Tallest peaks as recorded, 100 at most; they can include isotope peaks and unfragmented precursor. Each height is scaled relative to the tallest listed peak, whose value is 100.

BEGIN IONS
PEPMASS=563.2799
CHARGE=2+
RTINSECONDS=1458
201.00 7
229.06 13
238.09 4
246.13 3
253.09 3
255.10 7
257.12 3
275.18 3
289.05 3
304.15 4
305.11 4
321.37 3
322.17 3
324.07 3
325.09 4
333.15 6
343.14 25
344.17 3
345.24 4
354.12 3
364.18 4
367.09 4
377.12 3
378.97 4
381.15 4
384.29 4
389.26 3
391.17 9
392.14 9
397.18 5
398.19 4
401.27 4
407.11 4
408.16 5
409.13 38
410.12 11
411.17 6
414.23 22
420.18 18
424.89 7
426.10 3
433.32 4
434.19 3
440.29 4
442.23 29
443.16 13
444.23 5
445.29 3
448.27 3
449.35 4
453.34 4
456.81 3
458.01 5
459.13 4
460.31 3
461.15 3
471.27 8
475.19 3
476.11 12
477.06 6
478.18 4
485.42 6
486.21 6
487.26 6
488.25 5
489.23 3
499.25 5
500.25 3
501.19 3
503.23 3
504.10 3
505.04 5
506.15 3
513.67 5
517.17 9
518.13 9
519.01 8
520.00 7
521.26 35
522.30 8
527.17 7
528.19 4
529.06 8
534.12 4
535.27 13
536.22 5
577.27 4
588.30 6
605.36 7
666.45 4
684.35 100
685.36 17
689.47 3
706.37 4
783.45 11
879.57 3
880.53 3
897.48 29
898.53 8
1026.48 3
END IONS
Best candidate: VENVYTSTGR
Assignment confidence: 0.99
Competing matches: none found
Mods: none | Formula: C47H76N14O18 | Mass error: -0.8 ppm | Bonds covered: 7 of 9 | Protein: 40S ribosomal protein S4 (rpS4-3, O62594) | Measured neutral mass: 1124.545 Da | Order not fixed by the main ion series: T8-R10
Fragment ions: 229.06 b2, 325.09 b3-H2O, 333.15 y3, 343.14 b3, 414.23 a4, 420.18 y4, 442.23 b4, 503.23 y5-H2O, 521.26 y5, 522.30 y5 isotope, 588.30 b5-NH3, 605.36 b5, 684.35 y6, 685.36 y6 isotope, 706.37 b6, 783.45 y7, 897.48 y8, 898.53 y8 isotope, 1026.48 y9

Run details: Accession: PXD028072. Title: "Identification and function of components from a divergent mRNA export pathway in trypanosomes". The material is from Trypanosoma cruzi Dm28c. The sample: strain: Dm28c; treatment: pull-down bait TceIF4AIII. The digesting enzyme was trypsin. The peptides were measured on LTQ Orbitrap XL ETD. Low-resolution MS/MS; allow 0.5 m/z on fragment masses.